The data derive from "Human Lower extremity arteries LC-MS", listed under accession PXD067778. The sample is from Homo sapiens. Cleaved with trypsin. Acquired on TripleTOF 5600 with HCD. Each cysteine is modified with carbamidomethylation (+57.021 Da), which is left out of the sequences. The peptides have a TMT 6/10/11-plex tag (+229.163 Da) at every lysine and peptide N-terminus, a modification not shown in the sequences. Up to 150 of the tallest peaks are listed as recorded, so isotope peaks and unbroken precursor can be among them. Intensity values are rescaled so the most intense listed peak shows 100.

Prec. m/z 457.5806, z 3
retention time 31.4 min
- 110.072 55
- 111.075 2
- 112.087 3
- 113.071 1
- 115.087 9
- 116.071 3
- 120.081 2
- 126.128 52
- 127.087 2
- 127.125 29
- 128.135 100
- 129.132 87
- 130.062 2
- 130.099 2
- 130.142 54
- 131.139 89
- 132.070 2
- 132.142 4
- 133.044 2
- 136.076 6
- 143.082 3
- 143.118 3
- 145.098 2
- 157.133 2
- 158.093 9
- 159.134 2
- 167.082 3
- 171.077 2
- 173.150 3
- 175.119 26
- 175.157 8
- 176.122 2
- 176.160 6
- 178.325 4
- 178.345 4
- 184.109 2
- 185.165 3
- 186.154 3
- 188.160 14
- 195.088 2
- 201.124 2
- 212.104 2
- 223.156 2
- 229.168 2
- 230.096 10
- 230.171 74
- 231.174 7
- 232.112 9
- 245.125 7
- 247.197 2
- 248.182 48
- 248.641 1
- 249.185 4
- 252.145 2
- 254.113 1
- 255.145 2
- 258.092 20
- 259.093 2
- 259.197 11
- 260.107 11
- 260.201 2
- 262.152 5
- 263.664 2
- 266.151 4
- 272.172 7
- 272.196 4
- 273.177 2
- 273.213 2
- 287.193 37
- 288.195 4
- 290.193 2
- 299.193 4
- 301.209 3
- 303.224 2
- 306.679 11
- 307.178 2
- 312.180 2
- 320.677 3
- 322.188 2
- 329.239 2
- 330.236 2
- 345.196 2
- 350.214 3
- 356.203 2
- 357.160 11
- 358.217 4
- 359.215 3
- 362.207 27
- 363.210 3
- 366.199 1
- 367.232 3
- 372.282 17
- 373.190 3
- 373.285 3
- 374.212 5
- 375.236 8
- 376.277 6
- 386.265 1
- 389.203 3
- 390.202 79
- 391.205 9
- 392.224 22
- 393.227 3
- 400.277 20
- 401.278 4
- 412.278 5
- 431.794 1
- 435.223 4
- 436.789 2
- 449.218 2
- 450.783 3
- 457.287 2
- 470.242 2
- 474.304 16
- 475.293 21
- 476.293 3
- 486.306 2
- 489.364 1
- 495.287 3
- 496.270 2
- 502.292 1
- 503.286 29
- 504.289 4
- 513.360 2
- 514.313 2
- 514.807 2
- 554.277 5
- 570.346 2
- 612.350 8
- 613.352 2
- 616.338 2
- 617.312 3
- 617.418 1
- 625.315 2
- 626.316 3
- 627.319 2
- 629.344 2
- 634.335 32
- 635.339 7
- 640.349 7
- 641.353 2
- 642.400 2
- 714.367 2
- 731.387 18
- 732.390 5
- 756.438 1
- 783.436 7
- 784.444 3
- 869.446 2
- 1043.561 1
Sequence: CLHPCVISR
Estimated confidence: confident
Theoretical neutral mass: 1369.7162 Da
Precursor error: +2.8 ppm
Matched intensity: 69%
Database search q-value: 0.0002
Precursor neutral mass: 1369.720 Da
Stretches of unproven order: none
Assigned peaks: imm. H (110.072) | imm. H 13C (111.075) | imm. R-NH3 (112.087) | reporter (126.128) | reporter (127.125) | reporter (128.135) | reporter (129.132) | reporter (130.142) | reporter (131.139) | reporter 13C (132.142) | imm. C(cam) (133.044) | y1-NH3 (158.093) | y1 (175.119) | y1 13C (176.122) | internal IS (201.124) | internal PC-CO (230.096) | intact tag (230.171) | intact tag 13C (231.174) | internal CV-CO (232.112) | y2-NH3 (245.125) | internal PC (258.092) | internal PC 13C (259.093) | internal CV (260.107) | y2 (262.152) | b3++ (320.677) | internal PCV (357.160) | a1 (362.207) | a1 13C (363.210) | y6++ (366.199) | internal CVI (373.190) | y3 (375.236) | b1 (390.202) | b1 13C (391.205) | b5++ (449.218) | internal PCVI (470.242) | y4 (474.304) | a2 (475.293) | a2 13C (476.293) | b2 (503.286) | b2 13C (504.289) | a3 (612.350) | a3 13C (613.352) | y5-NH3 (617.312) | y5 (634.335) | y5 13C (635.339) | b3 (640.349) | b3 13C (641.353) | y6-NH3 (714.367) | y6 (731.387) | y6 13C (732.390)